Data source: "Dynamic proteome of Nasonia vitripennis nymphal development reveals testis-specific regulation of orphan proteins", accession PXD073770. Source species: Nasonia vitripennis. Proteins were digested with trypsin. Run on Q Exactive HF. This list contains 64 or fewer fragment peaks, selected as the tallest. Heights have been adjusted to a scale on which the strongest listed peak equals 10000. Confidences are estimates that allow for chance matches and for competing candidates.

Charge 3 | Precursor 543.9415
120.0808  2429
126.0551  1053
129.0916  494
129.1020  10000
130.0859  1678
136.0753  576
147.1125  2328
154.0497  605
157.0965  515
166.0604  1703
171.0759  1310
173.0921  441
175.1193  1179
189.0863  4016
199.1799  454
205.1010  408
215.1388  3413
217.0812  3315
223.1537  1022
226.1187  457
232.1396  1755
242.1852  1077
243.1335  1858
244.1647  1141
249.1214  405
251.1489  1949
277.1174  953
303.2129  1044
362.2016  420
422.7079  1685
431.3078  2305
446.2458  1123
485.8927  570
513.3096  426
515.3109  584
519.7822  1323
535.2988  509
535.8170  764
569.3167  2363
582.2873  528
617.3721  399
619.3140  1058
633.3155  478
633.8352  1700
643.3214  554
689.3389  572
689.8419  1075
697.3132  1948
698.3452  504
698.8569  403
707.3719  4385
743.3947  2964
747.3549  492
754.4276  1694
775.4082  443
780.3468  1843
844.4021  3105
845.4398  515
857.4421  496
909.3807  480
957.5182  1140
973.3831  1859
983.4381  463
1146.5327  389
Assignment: SEFEVFHHADKRK
Confidence: very high, 99%
Other contenders: none close
Formula: C73H108N22O21; Precursor mass error: -2.0 ppm; Backbone bonds with an ion: 10 of 12; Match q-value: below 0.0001; Protein: Uncharacterized protein (107980893, A0A7M7IQM1); Location: 160-172; Order taken from the database: S1-E2, A9-D10
Marked peaks: 120.0808 is F immonium, 129.1020 is y1-H2O, 130.0859 is y1-NH3, 147.1125 is y1, 189.0863 is a2, 217.0812 is b2, 303.2129 is y2, 431.3078 is y3, 446.2458 is y7 2+, 519.7822 is y8 2+, 569.3167 is y9 2+, 617.3721 is y5, 633.8352 is y10 2+, 698.8569 is y11-NH3 2+, 707.3719 is y11 2+, 754.4276 is y6